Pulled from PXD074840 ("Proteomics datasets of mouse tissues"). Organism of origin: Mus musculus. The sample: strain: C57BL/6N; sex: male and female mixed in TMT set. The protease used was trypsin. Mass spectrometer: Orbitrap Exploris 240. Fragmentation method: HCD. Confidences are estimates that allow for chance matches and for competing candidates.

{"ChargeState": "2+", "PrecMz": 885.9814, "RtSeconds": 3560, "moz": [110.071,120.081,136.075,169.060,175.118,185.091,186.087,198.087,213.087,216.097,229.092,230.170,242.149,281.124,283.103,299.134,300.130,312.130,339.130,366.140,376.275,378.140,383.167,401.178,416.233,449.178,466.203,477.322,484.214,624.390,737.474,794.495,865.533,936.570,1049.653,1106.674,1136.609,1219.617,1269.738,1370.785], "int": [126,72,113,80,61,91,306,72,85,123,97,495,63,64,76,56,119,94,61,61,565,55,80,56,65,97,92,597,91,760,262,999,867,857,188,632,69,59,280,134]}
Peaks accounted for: y1 = 376.275; y2 = 477.322; y3 = 624.390; y4 = 737.474; y5 = 794.495; y6 = 865.533; y7 = 936.570; y8 = 1049.653; y9 = 1106.674; y10 = 1269.738; y11 = 1370.785; b2 = 186.087; b3 = 300.130; b4 = 401.178; b2-17 = 169.060; b3-17 = 283.103; b4-18 = 383.167; b5-18 = 484.214; internal-NT-18 = 198.087; internal-NT = 216.097; internal-NN = 229.092; internal-GLA = 242.149; immonium F = 120.081; immonium Y = 136.075; whole tag = 230.170
Possible identities:
1. ANNTTYGLAAGLFTK[+229.1629]: 0.99
Mods: a TMT 6/10/11-plex tag on K15 | Elemental formula: C77[13C]4H128N19[15N]O24 | Monoisotopic mass: 1769.9515 Da | Matched intensity: 88% | Cleavages seen: 13 of 14 | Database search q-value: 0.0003 | Observed mass: 1769.948 Da